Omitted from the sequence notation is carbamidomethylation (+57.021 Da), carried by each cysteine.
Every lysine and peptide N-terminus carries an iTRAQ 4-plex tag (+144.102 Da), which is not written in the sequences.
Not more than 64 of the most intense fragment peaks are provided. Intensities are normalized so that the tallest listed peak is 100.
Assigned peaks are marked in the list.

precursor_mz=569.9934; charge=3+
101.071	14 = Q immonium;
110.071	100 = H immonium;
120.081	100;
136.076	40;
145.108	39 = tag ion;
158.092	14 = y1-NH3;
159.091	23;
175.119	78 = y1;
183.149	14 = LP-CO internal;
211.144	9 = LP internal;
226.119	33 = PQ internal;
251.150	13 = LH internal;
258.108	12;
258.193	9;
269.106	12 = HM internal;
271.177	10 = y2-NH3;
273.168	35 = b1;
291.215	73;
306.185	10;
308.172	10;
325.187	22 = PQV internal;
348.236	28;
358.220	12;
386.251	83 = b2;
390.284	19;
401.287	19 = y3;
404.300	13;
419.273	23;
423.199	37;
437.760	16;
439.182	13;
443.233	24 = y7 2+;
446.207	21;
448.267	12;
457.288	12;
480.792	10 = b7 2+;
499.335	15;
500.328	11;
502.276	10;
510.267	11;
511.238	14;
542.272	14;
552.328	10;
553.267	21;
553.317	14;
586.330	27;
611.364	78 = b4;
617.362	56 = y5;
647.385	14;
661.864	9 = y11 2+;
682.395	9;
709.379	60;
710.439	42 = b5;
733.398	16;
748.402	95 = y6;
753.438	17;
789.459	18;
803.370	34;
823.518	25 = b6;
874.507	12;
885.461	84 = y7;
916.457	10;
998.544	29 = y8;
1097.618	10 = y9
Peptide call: QLPQVLHMSELLR
Confidence in the match: very high, 99%
Elemental formula: C73[13C]3H130N21[15N]O20S; Backbone bonds with an ion: 9 of 12; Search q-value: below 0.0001; Residues the ladder does not order: P3-Q4, S9-E10

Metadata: Organism: Mus musculus. Conditions of this sample: material: sperm; itraq mix: Cmtm4 knockout and wild type. Proteins were cut into peptides with trypsin. What were the spectra measured on? Q Exactive.